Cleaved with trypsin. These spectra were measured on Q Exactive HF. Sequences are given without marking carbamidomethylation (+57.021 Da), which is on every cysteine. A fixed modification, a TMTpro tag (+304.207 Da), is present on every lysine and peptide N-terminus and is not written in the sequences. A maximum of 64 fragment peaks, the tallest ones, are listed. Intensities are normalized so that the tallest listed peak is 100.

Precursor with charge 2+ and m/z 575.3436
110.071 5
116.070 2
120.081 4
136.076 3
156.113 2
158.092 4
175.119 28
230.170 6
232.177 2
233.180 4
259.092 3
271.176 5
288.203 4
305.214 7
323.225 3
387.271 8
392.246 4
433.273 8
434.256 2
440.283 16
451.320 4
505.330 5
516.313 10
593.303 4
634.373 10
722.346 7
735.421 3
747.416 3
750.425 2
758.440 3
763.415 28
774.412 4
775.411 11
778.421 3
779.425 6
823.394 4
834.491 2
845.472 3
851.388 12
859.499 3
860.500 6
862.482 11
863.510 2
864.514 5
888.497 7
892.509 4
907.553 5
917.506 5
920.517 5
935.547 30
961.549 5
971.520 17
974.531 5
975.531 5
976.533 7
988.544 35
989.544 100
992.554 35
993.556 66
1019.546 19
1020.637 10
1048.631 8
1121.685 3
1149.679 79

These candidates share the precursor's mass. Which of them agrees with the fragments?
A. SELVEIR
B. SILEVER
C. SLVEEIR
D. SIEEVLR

D, which is SIEEVLR.

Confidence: 85%
Other contenders: SLEEVLR [15%]
Explained peaks for the first candidate: {"y1": 175.119, "y2": 288.203, "y3": 387.271, "y4": 516.313, "y6": 758.440, "b1": 392.246, "b2": 505.330, "b3": 634.373, "b4": 763.415, "b5": 862.482, "y1-NH3": 158.092, "y2-NH3": 271.176, "a4": 735.421, "a5": 834.491, "parent": 1149.679, "cleaved tag": 305.214}